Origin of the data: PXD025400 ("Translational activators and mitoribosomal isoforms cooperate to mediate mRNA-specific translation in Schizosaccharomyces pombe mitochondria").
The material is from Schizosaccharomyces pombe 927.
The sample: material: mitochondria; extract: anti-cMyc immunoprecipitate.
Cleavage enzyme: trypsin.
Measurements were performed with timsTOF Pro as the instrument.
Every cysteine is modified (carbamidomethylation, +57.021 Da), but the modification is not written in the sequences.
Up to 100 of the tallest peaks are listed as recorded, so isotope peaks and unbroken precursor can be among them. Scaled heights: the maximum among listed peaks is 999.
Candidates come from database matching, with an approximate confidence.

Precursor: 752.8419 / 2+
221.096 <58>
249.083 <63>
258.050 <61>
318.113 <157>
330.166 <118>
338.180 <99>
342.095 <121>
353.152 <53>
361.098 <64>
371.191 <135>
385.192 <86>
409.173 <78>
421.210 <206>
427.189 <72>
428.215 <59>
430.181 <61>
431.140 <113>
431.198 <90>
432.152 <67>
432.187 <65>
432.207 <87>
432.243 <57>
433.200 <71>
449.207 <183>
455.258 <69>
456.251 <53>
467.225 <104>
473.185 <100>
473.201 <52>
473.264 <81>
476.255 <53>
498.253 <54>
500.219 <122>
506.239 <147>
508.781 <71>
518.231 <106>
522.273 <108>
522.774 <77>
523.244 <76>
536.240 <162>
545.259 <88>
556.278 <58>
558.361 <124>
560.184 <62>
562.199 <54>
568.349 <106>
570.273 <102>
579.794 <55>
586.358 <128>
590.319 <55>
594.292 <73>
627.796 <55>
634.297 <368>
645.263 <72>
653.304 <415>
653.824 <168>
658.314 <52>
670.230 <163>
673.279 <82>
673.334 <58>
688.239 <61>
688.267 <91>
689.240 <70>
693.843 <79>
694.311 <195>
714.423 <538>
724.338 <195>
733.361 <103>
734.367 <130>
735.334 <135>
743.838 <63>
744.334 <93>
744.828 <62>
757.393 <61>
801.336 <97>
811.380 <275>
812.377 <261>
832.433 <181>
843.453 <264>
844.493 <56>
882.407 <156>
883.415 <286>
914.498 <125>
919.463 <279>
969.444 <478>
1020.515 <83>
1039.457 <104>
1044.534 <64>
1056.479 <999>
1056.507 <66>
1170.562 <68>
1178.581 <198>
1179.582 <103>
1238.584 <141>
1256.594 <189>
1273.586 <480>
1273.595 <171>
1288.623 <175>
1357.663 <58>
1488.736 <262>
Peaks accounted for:
  221.096 a2
  318.113 b3-18
  338.180 y2
  421.210 a4
  431.198 b4-18
  433.200 y7-17^2
  449.207 b4
  467.225 y3
  518.231 b5-18
  536.240 b5
  653.304 y4
  694.311 b7
  724.338 y5
  743.838 parent-18^2
  744.334 parent-17^2
  811.380 y6
  812.377 y6 isotope
  882.407 y7
  969.444 y8
  1039.457 y9-17
  1056.479 y9
  1238.584 y11-18
  1256.594 y11
  1357.663 y12
Best match: M(ox)TSISSASAWEYR, 99%
Precursor mass error: +1.9 ppm | Explained intensity: 36% | Bond coverage: 10 of 12 | Protein's organism: Schizosaccharomyces pombe